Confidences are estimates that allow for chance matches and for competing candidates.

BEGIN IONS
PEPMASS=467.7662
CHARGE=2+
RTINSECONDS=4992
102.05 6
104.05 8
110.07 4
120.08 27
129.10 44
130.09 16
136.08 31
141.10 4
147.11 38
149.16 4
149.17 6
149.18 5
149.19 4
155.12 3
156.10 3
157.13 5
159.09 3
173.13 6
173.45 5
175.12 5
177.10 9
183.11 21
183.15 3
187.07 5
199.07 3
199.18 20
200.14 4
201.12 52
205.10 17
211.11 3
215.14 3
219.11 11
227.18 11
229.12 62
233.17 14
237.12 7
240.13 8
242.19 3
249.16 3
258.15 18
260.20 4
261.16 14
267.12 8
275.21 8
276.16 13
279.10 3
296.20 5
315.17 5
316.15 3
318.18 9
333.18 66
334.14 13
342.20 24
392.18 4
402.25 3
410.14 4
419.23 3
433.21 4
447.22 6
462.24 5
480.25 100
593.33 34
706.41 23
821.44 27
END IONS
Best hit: IDIIFGEK
P(correct): 0.99
Alternatives: none in contention
PTMs: none | Formula: C44H71N9O13 | Theoretical neutral mass: 933.5171 Da | Precursor mass error: +0.8 ppm | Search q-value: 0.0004 | Neutral mass: 933.518 Da
Marked peaks:
y1 +K: 147.11
y2 +E: 276.16
y3 +G: 333.18
y4 +F: 480.25
y5 +I: 593.33
y6 +I: 706.41
y7 +D: 821.44
b2 +ID: 229.12
b3 +I: 342.20
y1-H2O: 129.10
y1-NH3: 130.09
y2-H2O: 258.15
y3-H2O: 315.17
y3-NH3: 316.15
y4-H2O: 462.24
b2-H2O: 211.11
a2: 201.12
internal FG-CO: 177.10
internal GE: 187.07
internal II-CO: 199.18
internal FG: 205.10
internal II: 227.18
internal IF-CO: 233.17
internal IF: 261.16
internal IFG: 318.18
internal FGE: 334.14
internal IFGE: 447.22
imm(E): 102.05
imm(F): 120.08

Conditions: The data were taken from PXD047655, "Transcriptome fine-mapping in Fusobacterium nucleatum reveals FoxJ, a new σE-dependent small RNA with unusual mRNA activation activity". The sample was obtained from Fusobacterium nucleatum subsp. nucleatum ATCC 23726. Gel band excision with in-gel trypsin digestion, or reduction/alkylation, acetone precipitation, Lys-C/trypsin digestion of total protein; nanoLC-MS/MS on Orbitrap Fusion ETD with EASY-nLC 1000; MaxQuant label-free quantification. Protein digestion was performed with trypsin. Precursors were fragmented using HCD; instrument: Orbitrap Fusion.